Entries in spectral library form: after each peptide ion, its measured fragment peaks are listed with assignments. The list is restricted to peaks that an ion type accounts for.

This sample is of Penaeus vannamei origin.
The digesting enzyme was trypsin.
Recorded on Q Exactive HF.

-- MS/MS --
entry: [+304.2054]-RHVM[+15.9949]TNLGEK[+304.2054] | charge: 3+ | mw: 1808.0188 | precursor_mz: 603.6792
m/z|relative abundance %|annotation
110.07|37.0|Imm-H
299.69|14.6|b2++
305.21|33.3|tag ion
422.74|12.6|b4++
451.31|39.4|y1
461.31|10.9|b1
530.29|35.2|b6++
580.36|11.1|y2
581.35|13.7|b2-NH3
582.35|100.0|parent-CH4SO+++
586.83|11.1|b7++
598.01|16.4|parent-NH3+++
637.38|41.1|y3
750.47|13.0|y4
Estimated probability: 99%

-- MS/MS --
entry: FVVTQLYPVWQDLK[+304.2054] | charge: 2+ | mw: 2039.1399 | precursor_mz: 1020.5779
m/z|relative abundance %|annotation
101.07|9.5|Imm-Q
136.08|17.9|Imm-Y
159.09|18.1|Imm-W
169.13|9.6|PV-CO internal
173.13|7.2|VT-CO internal
183.11|7.7|VT-H2O internal
197.13|15.0|PV internal
201.12|26.3|VT internal
212.10|7.3|TQ-H2O internal
219.15|55.8|a2
230.11|53.7|TQ internal
242.15|11.0|QL internal
247.14|76.6|b2
277.16|8.6|LY internal
305.21|13.7|tag ion
311.17|19.8|VTQ-H2O internal
329.18|29.1|VTQ internal
343.20|39.6|TQL internal
346.21|25.3|b3
383.21|7.8|PVW internal
405.22|9.5|QLY internal
429.25|15.7|b4-H2O
442.27|14.1|VTQL internal
447.26|12.5|b4
451.32|73.5|y1
511.27|11.0|PVWQ internal
557.31|8.8|b5-H2O
564.40|56.9|y2
575.32|11.0|b5
626.29|16.1|PVWQD internal
679.43|26.9|y3
688.41|16.1|b6
790.46|7.4|y4-NH3
807.49|17.7|y4
993.57|31.0|y5
1092.63|7.2|y6
1189.69|100.0|y7
1352.75|27.7|y8
1465.83|8.6|y9
Estimated probability: 99%

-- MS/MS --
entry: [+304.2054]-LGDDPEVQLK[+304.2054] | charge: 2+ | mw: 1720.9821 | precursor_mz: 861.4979
m/z|relative abundance %|annotation
101.07|14.6|Imm-Q
390.30|16.5|a1
418.29|73.5|b1
451.31|78.7|y1
475.31|20.7|b2
564.40|31.5|y2
590.34|62.5|b3
692.46|19.6|y3
705.36|100.0|b4
802.42|23.5|b5
931.47|20.1|b6
1017.62|33.9|y6
1158.60|27.9|b8
Estimated probability: 99%

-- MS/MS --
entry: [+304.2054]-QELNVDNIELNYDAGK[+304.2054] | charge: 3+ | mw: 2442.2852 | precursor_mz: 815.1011
m/z|relative abundance %|annotation
136.08|80.0|Imm-Y
329.15|17.0|NVD internal
357.18|19.0|ELN internal
433.26|60.7|b1
451.31|100.0|y1
508.33|77.9|y2
562.31|40.5|b2
579.37|80.5|y3
675.40|46.7|b3
694.40|93.4|y4
789.44|74.0|b4
857.46|40.0|y5
888.51|44.4|b5
971.51|33.9|y6
1003.53|50.8|b6
1084.59|16.9|y7
1117.57|97.4|b7
1213.64|17.4|y8
1230.66|20.0|b8
1359.70|34.0|b9
Estimated probability: 99%